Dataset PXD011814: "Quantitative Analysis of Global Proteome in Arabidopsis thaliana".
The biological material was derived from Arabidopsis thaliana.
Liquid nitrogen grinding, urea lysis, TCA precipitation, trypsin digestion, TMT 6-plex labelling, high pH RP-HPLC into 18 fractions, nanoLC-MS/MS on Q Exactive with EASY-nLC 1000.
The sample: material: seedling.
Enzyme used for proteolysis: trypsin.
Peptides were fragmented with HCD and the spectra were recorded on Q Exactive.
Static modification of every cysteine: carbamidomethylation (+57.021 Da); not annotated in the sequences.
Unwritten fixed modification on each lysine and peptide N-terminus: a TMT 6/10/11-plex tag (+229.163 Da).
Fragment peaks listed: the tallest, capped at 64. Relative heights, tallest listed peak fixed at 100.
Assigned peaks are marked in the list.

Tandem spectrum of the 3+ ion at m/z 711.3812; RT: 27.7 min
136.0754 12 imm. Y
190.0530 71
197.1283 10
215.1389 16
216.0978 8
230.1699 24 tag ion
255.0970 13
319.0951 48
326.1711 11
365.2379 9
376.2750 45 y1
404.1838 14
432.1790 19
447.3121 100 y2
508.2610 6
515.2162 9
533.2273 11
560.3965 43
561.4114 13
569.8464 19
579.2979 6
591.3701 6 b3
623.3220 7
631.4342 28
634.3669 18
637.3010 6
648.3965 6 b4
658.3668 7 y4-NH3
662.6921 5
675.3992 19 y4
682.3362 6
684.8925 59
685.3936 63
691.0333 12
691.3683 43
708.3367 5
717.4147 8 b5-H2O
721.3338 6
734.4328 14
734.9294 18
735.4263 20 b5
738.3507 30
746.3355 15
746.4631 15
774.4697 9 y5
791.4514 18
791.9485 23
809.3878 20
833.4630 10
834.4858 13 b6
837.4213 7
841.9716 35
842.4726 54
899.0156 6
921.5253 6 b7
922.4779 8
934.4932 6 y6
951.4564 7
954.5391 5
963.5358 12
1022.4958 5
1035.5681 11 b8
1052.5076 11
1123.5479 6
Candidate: TFLGSVSNYCVNNAK
Conf.: almost certain
Modifications: only the fixed ones
Molecular formula: C88[13C]8H152N22[15N]2O28S
Share of listed intensity explained: 24%
Bond coverage: 11 of 14
Taxon: Arabidopsis thaliana
Neutral mass: 2131.122 Da
Residues the ladder does not order: T1-L3